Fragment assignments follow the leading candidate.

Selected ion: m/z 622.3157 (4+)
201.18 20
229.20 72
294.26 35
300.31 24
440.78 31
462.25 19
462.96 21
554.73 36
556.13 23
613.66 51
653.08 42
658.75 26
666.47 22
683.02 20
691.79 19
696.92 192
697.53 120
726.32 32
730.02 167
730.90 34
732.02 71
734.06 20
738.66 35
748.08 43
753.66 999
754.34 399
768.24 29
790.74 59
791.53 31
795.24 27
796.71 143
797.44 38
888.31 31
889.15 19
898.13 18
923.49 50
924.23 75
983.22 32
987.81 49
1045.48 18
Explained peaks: {"294.26": "y(2) +FK", "738.66": "y(12)^2+", "923.49": "y(16)^2+", "987.81": "y(17)^2+ +Q", "696.92": "y(18)^3+ +N", "753.66": "y(20)^3+ +AV", "796.71": "y(21)^3+ +E", "229.20": "b(2) +VE", "300.31": "b(3) +A", "730.02": "y(19)^3+ or y(12)-NH3^2+"}
Leading candidate: VEAVNQADAIIHDTESKLEEFK
Chance of being right: 99%
Mods: none
Elemental formula: C108H172N28O39
Monoisotopic mass: 2485.2336 Da
Backbone bonds with an ion: 8 of 21
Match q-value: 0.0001
Neutral mass: 2485.234 Da
Residues the ladder does not order: A7-I10, I11-E20, F21-K22

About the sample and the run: Species of origin: Magallana gigas. Experimental condition: material: gill mitochondria; extract: phosphoprotein-enriched mitochondrial proteins. Digested with trypsin. The fragment scans are low resolution (about ±0.5 m/z).